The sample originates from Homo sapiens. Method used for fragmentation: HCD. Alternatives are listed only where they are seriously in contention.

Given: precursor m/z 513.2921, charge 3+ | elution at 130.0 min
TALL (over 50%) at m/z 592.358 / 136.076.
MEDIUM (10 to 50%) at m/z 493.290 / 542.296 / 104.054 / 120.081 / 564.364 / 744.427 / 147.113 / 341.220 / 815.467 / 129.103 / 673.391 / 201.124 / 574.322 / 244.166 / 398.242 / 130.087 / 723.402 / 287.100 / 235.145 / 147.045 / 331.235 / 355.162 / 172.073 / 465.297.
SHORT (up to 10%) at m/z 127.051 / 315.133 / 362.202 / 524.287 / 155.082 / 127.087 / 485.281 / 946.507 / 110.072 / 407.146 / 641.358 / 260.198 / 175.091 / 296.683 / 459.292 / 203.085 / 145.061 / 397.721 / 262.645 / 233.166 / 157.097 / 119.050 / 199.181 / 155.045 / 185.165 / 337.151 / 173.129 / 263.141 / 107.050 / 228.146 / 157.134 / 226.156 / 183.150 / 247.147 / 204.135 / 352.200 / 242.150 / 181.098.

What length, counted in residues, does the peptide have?
The peptide is 15 residues long.

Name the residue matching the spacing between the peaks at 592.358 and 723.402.
A residue mass of 131.040, that of methionine (M), matches the observed gap of 131.044.

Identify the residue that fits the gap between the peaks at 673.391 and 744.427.
They sit 71.036 apart, and that matches alanine (A) (residue mass 71.037).

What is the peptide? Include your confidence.
RAPPAVMAAVDQALK - 0.99

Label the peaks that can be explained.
{"b6": 592.358, "b5": 493.290, "Imm-M": 104.054, "a6": 564.364, "y7": 744.427, "y1": 147.113, "y8": 815.467, "y1-H2O": 129.103, "y6": 673.391, "y5": 574.322, "y1-NH3": 130.087, "b7": 723.402, "y3": 331.235, "a5": 465.297, "int. DQA": 315.133, "b7++": 362.202, "y9": 946.507, "y2": 260.198, "int. MA-CO": 175.091, "b6++": 296.683, "y4": 459.292, "int. MA": 203.085, "b8++": 397.721, "b2": 228.146, "b5++": 247.147, "int. AAV": 242.150}

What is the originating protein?
Peroxisomal 2,4-dienoyl-CoA reductase [(3E)-enoyl-CoA-producing] (DECR2, Q9NUI1), residues 88 to 102.

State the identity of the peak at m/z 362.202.
m/z: 362.202 | Ion: b7++ | Description: the first 7 residues (RAPPAVM), charge 2+

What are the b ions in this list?
b2, b5, b6, b7 and b8.

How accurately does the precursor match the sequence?
The calculated m/z comes out at 513.2888, for an error of +6.4 ppm.